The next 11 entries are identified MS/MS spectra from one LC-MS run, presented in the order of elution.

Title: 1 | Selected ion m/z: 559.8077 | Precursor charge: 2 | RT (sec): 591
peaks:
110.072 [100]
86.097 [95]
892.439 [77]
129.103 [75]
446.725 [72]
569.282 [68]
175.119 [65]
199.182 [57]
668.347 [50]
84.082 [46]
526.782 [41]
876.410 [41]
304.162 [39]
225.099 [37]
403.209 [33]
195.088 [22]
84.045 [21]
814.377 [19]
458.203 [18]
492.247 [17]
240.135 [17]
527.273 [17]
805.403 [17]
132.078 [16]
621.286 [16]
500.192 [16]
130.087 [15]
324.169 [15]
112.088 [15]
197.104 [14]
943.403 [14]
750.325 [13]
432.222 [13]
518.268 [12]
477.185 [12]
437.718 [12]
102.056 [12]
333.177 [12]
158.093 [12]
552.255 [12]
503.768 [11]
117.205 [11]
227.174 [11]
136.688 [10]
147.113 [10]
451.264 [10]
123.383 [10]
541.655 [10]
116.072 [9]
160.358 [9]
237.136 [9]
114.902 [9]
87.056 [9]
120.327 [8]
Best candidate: IISHVHQER (99%)
Elemental formula: C48H79N17O14 | Error: +1.4 ppm | Intensity explained: 61% | Stretches of unproven order: none
Fragment annotation:
* 84.045 = immonium E-H2O
* 86.097 = immonium L/I
* 102.056 = immonium E
* 110.072 = immonium H
* 112.088 = immonium R-NH3
* 158.093 = y1-NH3+
* 175.119 = y1+
* 197.104 = int. SH-CO
* 199.182 = a2+
* 225.099 = int. SH
* 227.174 = b2+
* 237.136 = int. HV
* 304.162 = y2+
* 324.169 = int. SHV
* 403.209 = y6++
* 432.222 = y3+
* 437.718 = y7-H2O++
* 446.725 = y7++
* 451.264 = b4+
* 552.255 = y4-NH3+
* 569.282 = y4+
* 668.347 = y5+
* 805.403 = y6+
* 892.439 = y7+

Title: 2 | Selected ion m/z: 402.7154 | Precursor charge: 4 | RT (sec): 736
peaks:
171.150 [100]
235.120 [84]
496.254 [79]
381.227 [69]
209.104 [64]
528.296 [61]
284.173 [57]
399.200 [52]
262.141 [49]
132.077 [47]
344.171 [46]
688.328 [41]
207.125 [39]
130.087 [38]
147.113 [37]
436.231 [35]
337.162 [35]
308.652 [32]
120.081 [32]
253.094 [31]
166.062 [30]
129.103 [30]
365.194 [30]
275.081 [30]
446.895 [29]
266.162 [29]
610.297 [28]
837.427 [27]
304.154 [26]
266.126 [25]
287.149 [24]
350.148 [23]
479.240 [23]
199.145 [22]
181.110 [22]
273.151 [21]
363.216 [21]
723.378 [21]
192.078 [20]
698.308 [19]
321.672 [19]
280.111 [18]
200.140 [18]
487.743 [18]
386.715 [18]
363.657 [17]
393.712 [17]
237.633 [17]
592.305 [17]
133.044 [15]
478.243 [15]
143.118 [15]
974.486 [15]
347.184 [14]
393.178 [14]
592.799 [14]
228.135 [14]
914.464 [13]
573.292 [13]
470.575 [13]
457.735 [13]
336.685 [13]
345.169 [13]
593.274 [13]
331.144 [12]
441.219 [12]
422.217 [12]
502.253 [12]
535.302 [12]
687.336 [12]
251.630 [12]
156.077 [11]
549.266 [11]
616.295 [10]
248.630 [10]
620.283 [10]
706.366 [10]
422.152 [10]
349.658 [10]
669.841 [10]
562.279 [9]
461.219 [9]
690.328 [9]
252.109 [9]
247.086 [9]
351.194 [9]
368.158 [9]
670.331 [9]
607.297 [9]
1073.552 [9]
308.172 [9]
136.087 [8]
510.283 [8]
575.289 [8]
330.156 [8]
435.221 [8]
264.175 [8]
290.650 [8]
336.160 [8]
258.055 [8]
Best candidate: VVAHQVHNINPHDK (99%)
Elemental formula: C70H110N24O20 | Error: -0.2 ppm | Intensity explained: 37% | Stretches of unproven order: H4-Q5
Fragment annotation:
* 129.103 = y1-H2O+
* 130.087 = y1-NH3+
* 147.113 = y1+
* 171.150 = a2+
* 199.145 = b2+
* 248.630 = y4++
* 262.141 = y2+
* 308.172 = int. VAH
* 337.162 = int. AHQ
* 350.148 = int. PHD
* 365.194 = int. HQV
* 399.200 = y3+
* 436.231 = int. VAHQ
* 446.895 = y11+++
* 470.575 = y12+++
* 478.243 = y4-H2O+
* 479.240 = int. QVHN
* 487.743 = y8++
* 496.254 = y4+
* 502.253 = int. HQVH
* 535.302 = b5+
* 592.305 = y10-H2O++
* 592.799 = y10-NH3++
* 593.274 = y5-NH3+
* 610.297 = y5+
* 669.841 = y11++
* 723.378 = y6+
* 837.427 = y7+
* 974.486 = y8+
* 1073.552 = y9+

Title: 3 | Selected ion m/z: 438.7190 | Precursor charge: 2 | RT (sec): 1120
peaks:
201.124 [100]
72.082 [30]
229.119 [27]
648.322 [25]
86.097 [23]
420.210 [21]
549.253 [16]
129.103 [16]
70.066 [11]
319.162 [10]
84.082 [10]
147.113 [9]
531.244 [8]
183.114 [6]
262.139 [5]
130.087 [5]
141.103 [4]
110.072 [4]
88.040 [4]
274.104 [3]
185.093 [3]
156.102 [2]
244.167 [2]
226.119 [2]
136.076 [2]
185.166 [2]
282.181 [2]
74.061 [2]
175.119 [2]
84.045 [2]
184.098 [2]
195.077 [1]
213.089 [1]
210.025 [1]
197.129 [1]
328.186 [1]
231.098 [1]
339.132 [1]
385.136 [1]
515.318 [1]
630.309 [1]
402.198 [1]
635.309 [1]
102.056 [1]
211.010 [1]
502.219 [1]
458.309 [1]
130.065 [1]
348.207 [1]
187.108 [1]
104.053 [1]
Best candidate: DLVETGDK (99%)
Elemental formula: C36H61N9O16 | Error: -0.2 ppm | Intensity explained: 84% | Stretches of unproven order: D1-L2
Fragment annotation:
* 72.082 = immonium V
* 74.061 = immonium T
* 84.045 = immonium E-H2O
* 84.082 = immonium K-NH3
* 86.097 = immonium L/I
* 88.040 = a1+
* 102.056 = immonium E
* 129.103 = y1-H2O+
* 130.087 = y1-NH3+
* 147.113 = y1+
* 201.124 = a2+
* 213.089 = int. ET-H2O
* 229.119 = b2+
* 231.098 = int. ET
* 262.139 = y2+
* 274.104 = int. TGD
* 319.162 = y3+
* 328.186 = b3+
* 402.198 = y4-H2O+
* 420.210 = y4+
* 531.244 = y5-H2O+
* 549.253 = y5+
* 630.309 = y6-H2O+
* 648.322 = y6+

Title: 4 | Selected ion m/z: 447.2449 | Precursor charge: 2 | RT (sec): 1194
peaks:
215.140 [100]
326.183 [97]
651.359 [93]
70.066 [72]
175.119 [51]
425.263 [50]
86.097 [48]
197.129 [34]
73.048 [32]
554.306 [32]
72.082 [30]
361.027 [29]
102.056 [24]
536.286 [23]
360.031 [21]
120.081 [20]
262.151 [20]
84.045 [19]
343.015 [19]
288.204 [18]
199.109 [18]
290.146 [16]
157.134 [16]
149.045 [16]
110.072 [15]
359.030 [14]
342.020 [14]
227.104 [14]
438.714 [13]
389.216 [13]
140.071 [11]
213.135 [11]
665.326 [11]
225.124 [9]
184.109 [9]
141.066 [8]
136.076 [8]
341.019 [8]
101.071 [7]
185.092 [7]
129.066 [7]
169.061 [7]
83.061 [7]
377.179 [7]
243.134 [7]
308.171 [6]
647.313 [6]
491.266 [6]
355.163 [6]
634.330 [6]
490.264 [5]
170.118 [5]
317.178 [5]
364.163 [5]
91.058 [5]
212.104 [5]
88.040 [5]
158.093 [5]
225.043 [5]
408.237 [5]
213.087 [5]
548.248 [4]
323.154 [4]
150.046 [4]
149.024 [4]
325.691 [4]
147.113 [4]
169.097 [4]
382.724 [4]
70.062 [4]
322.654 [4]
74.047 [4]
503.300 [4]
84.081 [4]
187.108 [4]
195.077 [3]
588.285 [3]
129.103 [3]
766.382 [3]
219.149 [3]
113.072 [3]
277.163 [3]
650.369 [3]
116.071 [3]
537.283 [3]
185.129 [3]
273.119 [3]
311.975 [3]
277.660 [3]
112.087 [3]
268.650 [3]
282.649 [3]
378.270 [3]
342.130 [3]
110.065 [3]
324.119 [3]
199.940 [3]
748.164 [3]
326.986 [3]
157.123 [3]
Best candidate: ELPEHIR (99%)
Elemental formula: C39H64N12O12 | Error: -1.6 ppm | Intensity explained: 54% | Stretches of unproven order: none
Fragment annotation:
* 70.066 = immonium P
* 84.045 = immonium E-H2O
* 86.097 = immonium L/I
* 102.056 = a1+
* 110.072 = immonium H
* 112.087 = immonium R-NH3
* 158.093 = y1-NH3+
* 175.119 = y1+
* 199.109 = int. PE-CO
* 215.140 = a2+
* 225.124 = b2-H2O+
* 227.104 = int. PE
* 243.134 = b2+
* 268.650 = y4-H2O++
* 277.660 = y4++
* 288.204 = y2+
* 317.178 = y5-H2O++
* 326.183 = y5++
* 364.163 = int. PEH
* 382.724 = y6++
* 408.237 = y3-NH3+
* 425.263 = y3+
* 537.283 = y4-NH3+
* 554.306 = y4+
* 588.285 = b5-H2O+
* 634.330 = y5-NH3+
* 651.359 = y5+

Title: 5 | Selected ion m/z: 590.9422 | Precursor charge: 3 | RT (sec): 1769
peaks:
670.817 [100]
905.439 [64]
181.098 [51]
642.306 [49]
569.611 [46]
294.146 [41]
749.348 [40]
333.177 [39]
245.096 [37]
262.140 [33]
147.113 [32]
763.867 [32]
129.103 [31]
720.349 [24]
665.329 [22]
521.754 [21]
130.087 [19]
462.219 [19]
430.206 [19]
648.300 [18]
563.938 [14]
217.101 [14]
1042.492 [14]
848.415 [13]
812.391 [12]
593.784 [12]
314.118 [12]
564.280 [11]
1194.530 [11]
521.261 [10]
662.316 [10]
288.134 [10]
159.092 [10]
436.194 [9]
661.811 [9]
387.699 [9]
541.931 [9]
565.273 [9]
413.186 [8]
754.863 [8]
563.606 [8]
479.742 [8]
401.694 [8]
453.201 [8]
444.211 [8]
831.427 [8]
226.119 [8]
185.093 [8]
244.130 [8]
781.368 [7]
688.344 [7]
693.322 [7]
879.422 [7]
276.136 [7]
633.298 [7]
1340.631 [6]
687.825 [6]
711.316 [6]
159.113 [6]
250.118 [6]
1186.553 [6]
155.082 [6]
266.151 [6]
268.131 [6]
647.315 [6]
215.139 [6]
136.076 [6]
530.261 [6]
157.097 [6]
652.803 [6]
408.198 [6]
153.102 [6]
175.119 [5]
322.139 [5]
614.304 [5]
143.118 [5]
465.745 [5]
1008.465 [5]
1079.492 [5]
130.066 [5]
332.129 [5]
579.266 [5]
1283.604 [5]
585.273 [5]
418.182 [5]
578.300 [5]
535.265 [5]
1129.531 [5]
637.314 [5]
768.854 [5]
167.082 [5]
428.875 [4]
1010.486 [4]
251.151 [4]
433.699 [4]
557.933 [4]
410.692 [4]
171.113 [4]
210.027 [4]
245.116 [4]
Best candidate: M(ox)PSVGPGSHGVTWEADK (99%)
Elemental formula: C76H115N21O26S | Error: +0.3 ppm | Intensity explained: 73% | Stretches of unproven order: none
Fragment annotation:
* 129.103 = y1-H2O+
* 130.087 = y1-NH3+
* 147.113 = y1+
* 155.082 = int. GP
* 157.097 = int. VG
* 159.092 = immonium W
* 167.082 = int. PS-H2O
* 181.098 = b2-CH4SO+
* 185.093 = int. PS
* 217.101 = a2+
* 244.130 = y2-H2O+
* 245.096 = b2+
* 245.116 = y2-NH3+
* 262.140 = y2+
* 268.131 = b3-CH4SO+
* 288.134 = int. TW
* 314.118 = b3-H2O+
* 332.129 = b3+
* 333.177 = y3+
* 413.186 = b4-H2O+
* 433.699 = b9++
* 436.194 = int. PGSHG
* 444.211 = y4-H2O+
* 453.201 = b10-H2O++
* 462.219 = y4+
* 521.754 = y9++
* 535.265 = int. PGSHGV
* 541.931 = y16+++
* 565.273 = y10++
* 569.611 = p-CH4SO+++
* 585.273 = b6+
* 593.784 = y11++
* 633.298 = y12-H2O++
* 642.306 = y12++
* 648.300 = y5+
* 661.811 = y13-H2O++
* 662.316 = y13-H2O++ M+1
* 665.329 = b8-CH4SO+
* 670.817 = y13++
* 711.316 = b8-H2O+
* 720.349 = y14++
* 749.348 = y6+
* 754.863 = y15-H2O++
* 763.867 = y15++
* 812.391 = y16++
* 848.415 = y7+
* 905.439 = y8+
* 1042.492 = y9+
* 1129.531 = y10+
* 1186.553 = y11+
* 1283.604 = y12+
* 1340.631 = y13+

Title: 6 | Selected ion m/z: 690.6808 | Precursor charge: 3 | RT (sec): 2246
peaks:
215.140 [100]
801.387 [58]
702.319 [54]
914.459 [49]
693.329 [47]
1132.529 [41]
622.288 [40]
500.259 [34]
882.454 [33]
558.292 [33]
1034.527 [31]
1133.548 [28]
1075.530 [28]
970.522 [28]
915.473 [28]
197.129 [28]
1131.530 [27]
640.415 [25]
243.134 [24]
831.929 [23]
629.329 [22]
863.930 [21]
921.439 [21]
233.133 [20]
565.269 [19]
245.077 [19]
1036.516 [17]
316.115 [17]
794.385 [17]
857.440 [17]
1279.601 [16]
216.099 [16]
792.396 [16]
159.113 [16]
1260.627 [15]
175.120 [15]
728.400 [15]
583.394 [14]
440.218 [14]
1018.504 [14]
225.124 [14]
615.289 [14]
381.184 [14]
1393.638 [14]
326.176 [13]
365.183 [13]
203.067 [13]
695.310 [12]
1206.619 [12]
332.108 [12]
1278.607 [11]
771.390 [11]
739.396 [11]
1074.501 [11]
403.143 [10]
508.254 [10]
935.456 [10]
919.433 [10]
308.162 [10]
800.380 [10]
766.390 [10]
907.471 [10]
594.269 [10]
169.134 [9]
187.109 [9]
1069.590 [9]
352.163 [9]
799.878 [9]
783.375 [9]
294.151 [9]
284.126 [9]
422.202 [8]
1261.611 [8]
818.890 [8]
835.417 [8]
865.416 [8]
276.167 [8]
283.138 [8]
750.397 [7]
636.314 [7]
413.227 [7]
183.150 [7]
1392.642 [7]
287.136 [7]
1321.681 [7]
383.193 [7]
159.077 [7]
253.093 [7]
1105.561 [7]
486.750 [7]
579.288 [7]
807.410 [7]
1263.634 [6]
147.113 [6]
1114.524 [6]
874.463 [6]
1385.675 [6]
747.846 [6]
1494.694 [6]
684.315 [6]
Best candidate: ELTGGAGVDHVIEVAGPSSM(ox)K (90%)
Elemental formula: C87H144N24O32S | Error: +5.1 ppm | Intensity explained: 47% | Stretches of unproven order: E1-L2, G5-A6, G7-V8, H10-V11, P17-S18
Fragment annotation:
* 147.113 = y1+
* 215.140 = a2+
* 216.099 = int. TGG
* 225.124 = b2-H2O+
* 243.134 = b2+
* 283.138 = y5++
* 287.136 = int. TGGA
* 294.151 = y2+
* 326.176 = b3-H2O+
* 352.163 = int. VDH
* 381.184 = y3+
* 383.193 = b4-H2O+
* 440.218 = b5-H2O+
* 558.292 = y11-H2O++
* 565.269 = y5+
* 622.288 = y6+
* 629.329 = y7-CH4SO+
* 693.329 = y7+
* 728.400 = y8-CH4SO+
* 771.390 = y15++
* 792.396 = y8+
* 800.380 = b9+
* 831.929 = y18-CH4SO++
* 835.417 = y17++
* 857.440 = y9-CH4SO+
* 863.930 = y18++
* 882.454 = y19-CH4SO++
* 914.459 = y19++
* 919.433 = b10-H2O+
* 921.439 = y9+
* 970.522 = y10-CH4SO+
* 1018.504 = b11-H2O+
* 1034.527 = y10+
* 1036.516 = b11+
* 1069.590 = y11-CH4SO+
* 1260.627 = b13-H2O+
* 1321.681 = y13-CH4SO+
* 1385.675 = y13+
Apparently also in the isolation window: VSDEAATNFGC(cam)IVSDSHTR (3+, m/z 689.31): y1+ 175.120, b2+ 187.109, y2+ 276.167, y3+ 413.227, y4+ 500.259, y5+ 615.289, y6+ 702.319, y7+ 801.387, y9+ 1074.501, y10+ 1131.530, y12+ 1392.642

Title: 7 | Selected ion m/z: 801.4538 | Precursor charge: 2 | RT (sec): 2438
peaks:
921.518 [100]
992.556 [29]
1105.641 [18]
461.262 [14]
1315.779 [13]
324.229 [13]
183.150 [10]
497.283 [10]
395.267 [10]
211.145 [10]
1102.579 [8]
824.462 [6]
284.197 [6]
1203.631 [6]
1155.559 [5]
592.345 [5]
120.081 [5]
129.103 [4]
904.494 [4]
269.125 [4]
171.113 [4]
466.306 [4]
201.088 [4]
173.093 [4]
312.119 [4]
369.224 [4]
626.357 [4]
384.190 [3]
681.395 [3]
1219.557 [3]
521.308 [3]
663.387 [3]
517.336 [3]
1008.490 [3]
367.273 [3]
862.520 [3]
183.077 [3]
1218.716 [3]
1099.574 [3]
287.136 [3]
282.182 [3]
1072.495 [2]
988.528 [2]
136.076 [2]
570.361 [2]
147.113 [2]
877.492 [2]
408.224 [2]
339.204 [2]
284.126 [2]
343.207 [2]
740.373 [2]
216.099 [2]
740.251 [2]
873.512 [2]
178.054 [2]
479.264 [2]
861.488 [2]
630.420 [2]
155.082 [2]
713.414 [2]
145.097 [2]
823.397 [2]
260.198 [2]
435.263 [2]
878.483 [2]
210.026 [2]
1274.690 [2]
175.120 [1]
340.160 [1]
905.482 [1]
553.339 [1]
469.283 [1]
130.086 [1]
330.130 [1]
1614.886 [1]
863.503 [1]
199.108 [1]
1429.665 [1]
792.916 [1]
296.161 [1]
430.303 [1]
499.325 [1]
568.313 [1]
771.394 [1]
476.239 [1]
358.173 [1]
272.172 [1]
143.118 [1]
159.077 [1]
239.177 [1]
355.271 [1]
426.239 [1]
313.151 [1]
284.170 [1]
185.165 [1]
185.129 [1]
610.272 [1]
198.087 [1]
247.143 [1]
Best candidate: ASQPILAPPTPSVAPR (99%)
Elemental formula: C72H120N20O21 | Error: -0.4 ppm | Intensity explained: 64% | Stretches of unproven order: A1-S2, P9-T10, P11-V13
Fragment annotation:
* 143.118 = int. VA-CO
* 159.077 = b2+
* 171.113 = int. VA
* 175.120 = y1+
* 183.150 = int. PI-CO
* 185.129 = int. LA
* 198.087 = int. SQ-H2O
* 199.108 = int. PT
* 211.145 = int. PI
* 216.099 = int. SQ
* 269.125 = b3-H2O+
* 272.172 = y2+
* 282.182 = int. LAP
* 287.136 = b3+
* 296.161 = int. PPT
* 313.151 = int. SQP
* 324.229 = int. PIL
* 339.204 = int. QPI
* 343.207 = y3+
* 384.190 = b4+
* 395.267 = int. PILA
* 426.239 = int. SQPI
* 461.262 = y9++
* 479.264 = b5-H2O+
* 592.345 = b6-H2O+
* 626.357 = y6+
* 663.387 = b7-H2O+
* 681.395 = b7+
* 713.414 = y14-H2O++
* 824.462 = y8+
* 904.494 = y9-NH3+
* 921.518 = y9+
* 992.556 = y10+
* 1105.641 = y11+
* 1218.716 = y12+
* 1315.779 = y13+

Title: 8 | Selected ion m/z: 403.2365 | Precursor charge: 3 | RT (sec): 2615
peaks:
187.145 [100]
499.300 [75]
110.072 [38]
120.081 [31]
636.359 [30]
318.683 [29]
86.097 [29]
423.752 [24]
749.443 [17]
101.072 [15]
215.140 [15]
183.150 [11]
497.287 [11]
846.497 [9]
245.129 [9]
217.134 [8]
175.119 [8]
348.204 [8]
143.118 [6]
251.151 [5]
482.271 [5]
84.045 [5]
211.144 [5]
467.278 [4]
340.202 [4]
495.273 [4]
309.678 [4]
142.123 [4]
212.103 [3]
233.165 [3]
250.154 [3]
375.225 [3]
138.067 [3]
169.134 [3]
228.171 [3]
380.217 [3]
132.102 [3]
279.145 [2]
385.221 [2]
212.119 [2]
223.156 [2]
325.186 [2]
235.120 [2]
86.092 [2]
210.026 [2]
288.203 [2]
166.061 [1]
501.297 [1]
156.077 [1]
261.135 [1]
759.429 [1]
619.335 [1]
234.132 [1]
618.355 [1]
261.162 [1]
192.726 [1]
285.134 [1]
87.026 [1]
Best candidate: TLFPLHPNLR (99%)
Elemental formula: C57H90N16O13 | Error: +0.3 ppm | Intensity explained: 87% | Stretches of unproven order: T1-L2, P7-N8
Fragment annotation:
* 86.097 = immonium L/I
* 110.072 = immonium H
* 120.081 = immonium F
* 175.119 = y1+
* 183.150 = int. PL-CO
* 187.145 = a2+
* 211.144 = int. PL
* 212.103 = int. PN
* 215.140 = b2+
* 217.134 = int. FP-CO
* 223.156 = int. LH-CO
* 233.165 = int. LF-CO
* 235.120 = int. HP
* 245.129 = int. FP
* 250.154 = y4++
* 251.151 = int. LH
* 261.162 = int. LF
* 288.203 = y2+
* 318.683 = y5++
* 325.186 = int. PNL
* 348.204 = int. PLH
* 375.225 = y6++
* 385.221 = y3-NH3+
* 423.752 = y7++
* 482.271 = y4-NH3+
* 495.273 = int. FPLH
* 497.287 = y8++
* 499.300 = y4+
* 619.335 = y5-NH3+
* 636.359 = y5+
* 749.443 = y6+
* 846.497 = y7+

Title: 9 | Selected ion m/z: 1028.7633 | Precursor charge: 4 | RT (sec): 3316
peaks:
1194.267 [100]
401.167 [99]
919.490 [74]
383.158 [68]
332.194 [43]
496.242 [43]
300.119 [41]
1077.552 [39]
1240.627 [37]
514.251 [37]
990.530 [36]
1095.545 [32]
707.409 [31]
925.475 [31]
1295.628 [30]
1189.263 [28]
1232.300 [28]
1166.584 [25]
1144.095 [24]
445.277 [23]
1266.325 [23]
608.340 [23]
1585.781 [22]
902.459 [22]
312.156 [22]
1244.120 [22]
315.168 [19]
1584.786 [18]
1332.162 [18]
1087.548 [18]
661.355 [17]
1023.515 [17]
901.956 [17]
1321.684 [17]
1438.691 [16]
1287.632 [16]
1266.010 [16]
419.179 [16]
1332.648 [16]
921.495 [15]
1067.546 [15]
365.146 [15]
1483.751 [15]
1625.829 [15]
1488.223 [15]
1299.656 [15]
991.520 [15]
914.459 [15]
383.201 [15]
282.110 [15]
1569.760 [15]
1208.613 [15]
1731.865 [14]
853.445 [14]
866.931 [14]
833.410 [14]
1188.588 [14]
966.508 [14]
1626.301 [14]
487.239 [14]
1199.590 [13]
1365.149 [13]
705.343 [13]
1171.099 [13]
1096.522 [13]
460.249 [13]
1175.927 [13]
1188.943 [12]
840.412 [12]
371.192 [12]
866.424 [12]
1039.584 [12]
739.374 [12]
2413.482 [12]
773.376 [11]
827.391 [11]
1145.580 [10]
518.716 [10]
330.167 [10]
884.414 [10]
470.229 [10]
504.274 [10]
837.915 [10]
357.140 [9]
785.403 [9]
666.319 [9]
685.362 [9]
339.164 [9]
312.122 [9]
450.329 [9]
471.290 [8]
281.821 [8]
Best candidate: DTTTLPERPGTTLNEAELQELAFTDKYSAPDVYINAK (90%)
Elemental formula: C181H283N45O64 | Error: -0.8 ppm | Intensity explained: 45% | Stretches of unproven order: D1-T4, P6-R8, P9-L21, D25-K26, P30-D31, N35-K37
Fragment annotation:
* 300.119 = b3-H2O+
* 312.156 = int. PDV
* 315.168 = y3-NH3+
* 332.194 = y3+
* 371.192 = int. ELQ
* 401.167 = b4-H2O+
* 419.179 = b4+
* 445.277 = y4+
* 460.249 = y8++
* 514.251 = b5-H2O+
* 608.340 = y5+
* 707.409 = y6+
* 840.412 = b16-H2O++
* 866.424 = y15++
* 866.931 = y15++ M+1
* 901.956 = y16++
* 902.459 = y8-NH3+
* 914.459 = b8+
* 919.490 = y8+
* 990.530 = y9+
* 1077.552 = y10+
* 1194.267 = y32+++
* 1199.590 = y21-NH3++
* 1240.627 = y11+
* 1483.751 = y13+
* 1584.786 = y14+
* 1585.781 = y14+ M+1
* 1731.865 = y15+

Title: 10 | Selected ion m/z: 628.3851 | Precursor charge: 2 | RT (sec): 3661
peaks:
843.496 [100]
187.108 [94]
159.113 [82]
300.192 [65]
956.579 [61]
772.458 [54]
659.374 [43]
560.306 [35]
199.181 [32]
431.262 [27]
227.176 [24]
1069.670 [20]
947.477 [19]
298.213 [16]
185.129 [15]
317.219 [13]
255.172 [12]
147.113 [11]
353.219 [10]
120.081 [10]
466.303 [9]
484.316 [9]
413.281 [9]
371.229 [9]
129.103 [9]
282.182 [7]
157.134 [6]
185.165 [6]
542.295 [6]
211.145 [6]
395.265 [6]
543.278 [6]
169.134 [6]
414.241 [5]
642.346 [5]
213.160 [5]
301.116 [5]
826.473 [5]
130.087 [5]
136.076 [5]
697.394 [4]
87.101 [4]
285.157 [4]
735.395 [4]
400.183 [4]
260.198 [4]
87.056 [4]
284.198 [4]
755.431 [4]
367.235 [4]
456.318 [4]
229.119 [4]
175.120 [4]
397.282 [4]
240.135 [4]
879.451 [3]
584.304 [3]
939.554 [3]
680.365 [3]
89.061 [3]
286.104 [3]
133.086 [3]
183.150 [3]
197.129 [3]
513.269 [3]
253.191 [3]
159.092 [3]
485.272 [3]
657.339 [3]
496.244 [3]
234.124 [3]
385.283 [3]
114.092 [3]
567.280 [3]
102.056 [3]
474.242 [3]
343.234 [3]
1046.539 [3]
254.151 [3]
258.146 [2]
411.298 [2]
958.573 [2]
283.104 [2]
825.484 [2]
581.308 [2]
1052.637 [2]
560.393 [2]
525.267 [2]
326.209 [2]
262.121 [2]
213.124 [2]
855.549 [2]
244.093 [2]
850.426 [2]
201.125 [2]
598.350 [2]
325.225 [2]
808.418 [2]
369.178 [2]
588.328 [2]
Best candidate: SVILALVENGLK (99%)
Elemental formula: C57H102N14O17 | Error: +0.7 ppm | Intensity explained: 81% | Stretches of unproven order: S1-V2
Fragment annotation:
* 87.056 = immonium N
* 102.056 = immonium E
* 129.103 = y1-H2O+
* 130.087 = y1-NH3+
* 147.113 = y1+
* 157.134 = int. LA-CO
* 159.113 = a2+
* 185.129 = int. LA
* 185.165 = int. VI-CO
* 187.108 = b2+
* 199.181 = int. IL-CO
* 201.125 = int. VE-CO
* 213.160 = int. VI
* 227.176 = int. IL
* 229.119 = int. VE
* 244.093 = int. EN
* 260.198 = y2+
* 282.182 = b3-H2O+
* 283.104 = int. ENG-H2O
* 284.198 = int. ALV
* 285.157 = int. NGL
* 298.213 = int. ILA
* 300.192 = b3+
* 301.116 = int. ENG
* 317.219 = y3+
* 385.283 = a4+
* 395.265 = b4-H2O+
* 397.282 = int. VILA
* 400.183 = int. VENG
* 411.298 = int. ILAL
* 413.281 = b4+
* 431.262 = y4+
* 456.318 = a5+
* 466.303 = b5-H2O+
* 484.316 = b5+
* 542.295 = y5-H2O+
* 543.278 = y5-NH3+
* 560.306 = y5+
* 642.346 = y6-NH3+
* 659.374 = y6+
* 755.431 = y7-NH3+
* 772.458 = y7+
* 825.484 = y8-H2O+
* 826.473 = y8-NH3+
* 843.496 = y8+
* 939.554 = b9+
* 956.579 = y9+
* 1052.637 = y10-NH3+
* 1069.670 = y10+
Apparently also in the isolation window: IPVPDFWGGLR (2+, m/z 628.84): y1+ 175.120, b2+ 211.145, y5+ 588.328, y6+ 735.395, y7+ 850.426, y8+ 947.477, y9+ 1046.539

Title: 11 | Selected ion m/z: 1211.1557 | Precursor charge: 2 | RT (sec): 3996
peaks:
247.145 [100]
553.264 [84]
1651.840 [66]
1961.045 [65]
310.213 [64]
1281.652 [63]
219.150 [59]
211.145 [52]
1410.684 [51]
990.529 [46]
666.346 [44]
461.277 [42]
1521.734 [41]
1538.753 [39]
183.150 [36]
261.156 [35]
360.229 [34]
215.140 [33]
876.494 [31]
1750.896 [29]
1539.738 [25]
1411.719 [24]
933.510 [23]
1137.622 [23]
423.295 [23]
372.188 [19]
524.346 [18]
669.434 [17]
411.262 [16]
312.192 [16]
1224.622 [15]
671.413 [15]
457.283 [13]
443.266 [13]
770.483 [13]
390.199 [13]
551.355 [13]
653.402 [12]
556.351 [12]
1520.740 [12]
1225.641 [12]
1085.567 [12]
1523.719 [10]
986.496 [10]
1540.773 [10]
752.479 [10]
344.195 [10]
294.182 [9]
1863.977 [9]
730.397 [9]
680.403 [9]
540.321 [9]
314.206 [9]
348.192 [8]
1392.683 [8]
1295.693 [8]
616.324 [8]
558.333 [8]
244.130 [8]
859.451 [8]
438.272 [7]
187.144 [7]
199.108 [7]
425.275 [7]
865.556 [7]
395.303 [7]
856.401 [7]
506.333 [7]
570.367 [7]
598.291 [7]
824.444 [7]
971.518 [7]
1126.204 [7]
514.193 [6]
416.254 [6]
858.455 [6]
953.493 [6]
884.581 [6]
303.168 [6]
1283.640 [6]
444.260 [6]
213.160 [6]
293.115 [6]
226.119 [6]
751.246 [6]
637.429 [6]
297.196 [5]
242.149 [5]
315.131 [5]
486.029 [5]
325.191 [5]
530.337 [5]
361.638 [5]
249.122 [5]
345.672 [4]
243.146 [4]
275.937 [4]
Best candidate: FVLTPIVIQEGSFGGPIIYENK (99%)
Elemental formula: C115H177N25O32 | Error: -1.0 ppm | Intensity explained: 79% | Stretches of unproven order: S12-F13, P16-I17, N21-K22
Fragment annotation:
* 183.150 = int. PI-CO
* 187.144 = int. LT-CO
* 199.108 = int. TP
* 211.145 = int. PI
* 213.160 = int. VL
* 215.140 = int. LT
* 219.150 = a2+
* 242.149 = int. IQ
* 243.146 = y2-H2O+
* 244.130 = y2-NH3+
* 247.145 = b2+
* 261.156 = y2+
* 293.115 = int. YE
* 294.182 = int. LTP-H2O
* 310.213 = int. PIV
* 312.192 = int. LTP
* 314.206 = int. VLT
* 315.131 = int. QEG
* 360.229 = b3+
* 372.188 = y3-H2O+
* 390.199 = y3+
* 411.262 = int. VLTP
* 423.295 = int. PIVI
* 425.275 = int. LTPI
* 443.266 = b4-H2O+
* 461.277 = b4+
* 530.337 = a5+
* 540.321 = b5-H2O+
* 551.355 = int. PIVIQ
* 553.264 = y4+
* 558.333 = b5+
* 653.402 = b6-H2O+
* 666.346 = y5+
* 671.413 = b6+
* 680.403 = int. PIVIQE
* 752.479 = b7-H2O+
* 770.483 = b7+
* 859.451 = y7-NH3+
* 865.556 = b8-H2O+
* 876.494 = y7+
* 933.510 = y8+
* 990.529 = y9+
* 1137.622 = y21++
* 1224.622 = y11+
* 1281.652 = y12+
* 1392.683 = y13-H2O+
* 1410.684 = y13+
* 1520.740 = y14-H2O+
* 1521.734 = y14-NH3+
* 1538.753 = y14+
* 1651.840 = y15+
* 1750.896 = y16+
* 1863.977 = y17+
* 1961.045 = y18+

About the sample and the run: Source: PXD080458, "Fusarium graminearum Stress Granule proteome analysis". The analysed material came from Fusarium graminearum. Experimental condition: extract: stress granule-enriched fraction. Enzyme used for proteolysis: trypsin. Measurements were performed with Q Exactive as the instrument.